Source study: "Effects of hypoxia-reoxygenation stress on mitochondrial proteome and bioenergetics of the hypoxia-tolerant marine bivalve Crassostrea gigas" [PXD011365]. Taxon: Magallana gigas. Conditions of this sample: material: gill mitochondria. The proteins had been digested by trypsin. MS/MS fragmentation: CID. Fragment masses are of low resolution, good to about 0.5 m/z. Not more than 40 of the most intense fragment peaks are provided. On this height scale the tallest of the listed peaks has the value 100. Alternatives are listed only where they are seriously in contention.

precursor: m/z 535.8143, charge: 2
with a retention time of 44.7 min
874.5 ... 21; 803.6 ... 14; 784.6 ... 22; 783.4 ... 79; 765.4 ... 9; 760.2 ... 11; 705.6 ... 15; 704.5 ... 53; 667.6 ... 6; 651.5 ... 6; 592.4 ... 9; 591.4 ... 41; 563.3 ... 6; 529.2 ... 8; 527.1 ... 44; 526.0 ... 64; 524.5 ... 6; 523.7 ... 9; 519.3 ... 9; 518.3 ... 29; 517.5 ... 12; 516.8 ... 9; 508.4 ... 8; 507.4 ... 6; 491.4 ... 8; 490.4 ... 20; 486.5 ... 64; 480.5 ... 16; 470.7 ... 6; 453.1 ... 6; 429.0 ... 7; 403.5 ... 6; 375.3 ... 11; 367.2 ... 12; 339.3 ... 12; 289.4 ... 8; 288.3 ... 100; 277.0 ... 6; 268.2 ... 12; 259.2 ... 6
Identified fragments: b3 = 268.2 | y2 = 288.3 | a4 = 339.3 | b4 = 367.2 | y3 = 403.5 | y8-H2O++ = 429.0 | b5 = 480.5 | y9++ = 486.5 | y4 = 490.4 | y4 13C = 491.4 | b6-H2O = 563.3 | y5 = 591.4 | y5 13C = 592.4 | b7-NH3 = 651.5 | y6 = 704.5 | y6 13C = 705.6 | b8-H2O = 765.4 | b8 = 783.4 | b8 13C = 784.6 | y7 = 803.6 | y8 = 874.5
Best hit: VPAVLTSDLR, 0.99
Modifications: none
Monoisotopic mass: 1069.6132 Da
Precursor error: +0.8 ppm
Share of listed intensity explained: 67%
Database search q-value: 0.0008
Measured neutral mass: 1069.614 Da
Residues the ladder does not order: L9-R10